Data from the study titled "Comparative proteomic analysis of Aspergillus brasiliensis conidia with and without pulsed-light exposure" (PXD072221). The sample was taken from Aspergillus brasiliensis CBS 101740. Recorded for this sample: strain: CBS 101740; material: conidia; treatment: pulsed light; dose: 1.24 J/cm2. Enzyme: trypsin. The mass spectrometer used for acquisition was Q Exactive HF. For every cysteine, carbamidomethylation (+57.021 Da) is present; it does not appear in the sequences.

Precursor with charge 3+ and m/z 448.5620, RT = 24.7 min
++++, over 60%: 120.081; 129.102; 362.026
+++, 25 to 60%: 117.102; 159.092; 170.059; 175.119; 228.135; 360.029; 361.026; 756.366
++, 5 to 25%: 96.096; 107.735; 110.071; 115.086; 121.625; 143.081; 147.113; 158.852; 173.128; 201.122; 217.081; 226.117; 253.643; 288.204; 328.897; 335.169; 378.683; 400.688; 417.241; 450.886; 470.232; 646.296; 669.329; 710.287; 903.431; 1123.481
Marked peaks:
175.119 y1+ +R
288.204 y2+ +L
417.241 y3+ +E
669.329 y5+ +HD
335.169 y5++
756.366 y6+ +S
378.683 y6++
903.431 y7+ +F
228.135 b2+ +VQ
110.071 imm H
120.081 imm F
Rank 1: VQAAAFSHDELR
Probability correct: 0.99
Runners-up: none close
Modifications: none; Formula: C58H90N18O19; Theoretical neutral mass: 1342.6630 Da; Mass error: +0.9 ppm; Bonds covered: 7 of 11; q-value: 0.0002; Protein: Phosphatidate phosphatase APP1 catalytic domain-containing protein (ASPBRDRAFT_56468, A0A1L9UGA2); Taxon: Aspergillus brasiliensis; Observed mass: 1342.664 Da